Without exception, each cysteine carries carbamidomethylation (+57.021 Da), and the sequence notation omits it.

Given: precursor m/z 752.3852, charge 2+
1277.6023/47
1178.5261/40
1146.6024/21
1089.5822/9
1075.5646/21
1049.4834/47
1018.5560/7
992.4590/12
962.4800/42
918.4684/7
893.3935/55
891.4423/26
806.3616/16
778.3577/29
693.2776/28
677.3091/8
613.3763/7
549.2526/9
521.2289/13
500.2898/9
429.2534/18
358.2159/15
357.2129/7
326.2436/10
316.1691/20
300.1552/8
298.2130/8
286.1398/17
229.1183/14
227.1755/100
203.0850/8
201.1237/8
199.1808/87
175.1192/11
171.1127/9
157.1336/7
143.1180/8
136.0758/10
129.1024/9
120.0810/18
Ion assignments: {"internal LG-CO": 143.1180, "internal LG": 171.1127, "y1": 175.1192, "a2": 199.1808, "internal SL": 201.1237, "b2": 227.1755, "internal VE": 229.1183, "internal VEG": 286.1398, "b3": 326.2436, "internal GVSL": 357.2129, "y3": 521.2289, "y5": 693.2776, "y6": 806.3616, "y7": 893.3935, "y8": 992.4590, "y9": 1049.4834, "y10": 1178.5261, "y11": 1277.6023}
Putative peptide: IIVEGVSLGDCWR
Confidence in the match: 99%
Close rivals: -
Chemical formula: C66H106N18O20S; Monoisotopic mass: 1502.7551 Da; Share of listed intensity explained: 63%; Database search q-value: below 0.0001; Protein's organism: Cupriavidus necator; Observed mass: 1502.756 Da; Residues whose order the peaks leave open: G9-D10, C11-W12

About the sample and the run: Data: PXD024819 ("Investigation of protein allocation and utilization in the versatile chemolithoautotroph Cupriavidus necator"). Sample species: Cupriavidus necator H16. Experimental condition: strain: H16 (DSM 428); genome: GCA_000009285.2; material: whole cells; setting: chemostat steady state; medium: minimal medium, ammonium limitation (fructose carbon source); dilution rate: 0.25 per hour. Proteins were proteolysed with trypsin. Setup: Q Exactive HF, HCD.